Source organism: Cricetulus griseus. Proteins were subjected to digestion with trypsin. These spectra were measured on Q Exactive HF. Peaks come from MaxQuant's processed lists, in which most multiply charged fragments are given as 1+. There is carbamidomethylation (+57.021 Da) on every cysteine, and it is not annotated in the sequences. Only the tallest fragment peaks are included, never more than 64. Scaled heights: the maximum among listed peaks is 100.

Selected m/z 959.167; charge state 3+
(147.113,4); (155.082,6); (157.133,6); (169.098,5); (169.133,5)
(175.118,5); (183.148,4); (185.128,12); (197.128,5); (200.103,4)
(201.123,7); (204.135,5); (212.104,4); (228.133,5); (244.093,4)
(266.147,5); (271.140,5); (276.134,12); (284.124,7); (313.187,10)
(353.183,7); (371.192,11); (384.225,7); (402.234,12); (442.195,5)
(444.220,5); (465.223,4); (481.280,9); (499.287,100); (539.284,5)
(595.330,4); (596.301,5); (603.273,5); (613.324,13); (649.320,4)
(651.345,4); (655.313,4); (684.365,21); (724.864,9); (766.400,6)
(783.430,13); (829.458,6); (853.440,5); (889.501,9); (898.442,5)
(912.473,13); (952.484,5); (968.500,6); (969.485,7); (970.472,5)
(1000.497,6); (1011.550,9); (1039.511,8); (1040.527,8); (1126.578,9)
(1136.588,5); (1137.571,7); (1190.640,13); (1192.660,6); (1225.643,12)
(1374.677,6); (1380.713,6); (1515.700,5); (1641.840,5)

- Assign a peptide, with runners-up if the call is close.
  LAQAMETALAHLESLAVDVEVANPPASK (almost certain, 99%)

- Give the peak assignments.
  147.113 y1 | 157.133 a2 | 169.098 int PA | 185.128 b2 | 200.103 int AQ | 201.123 int SL | 212.104 int NP | 266.147 int PPA | 271.140 int AQA | 313.187 b3 | 353.183 int PPAS | 384.225 b4 | 402.234 y4 | 481.280 y5-H2O | 499.287 y5 | 595.330 y6-H2O | 596.301 y6-NH3 | 613.324 y6 | 684.365 y7 | 724.864 b14-H2O++ | 766.400 y8-NH3 | 783.430 y8 | 912.473 y9 | 1000.497 b10 | 1011.550 y10 | 1126.578 y11 | 1137.571 b11 | 1225.643 y12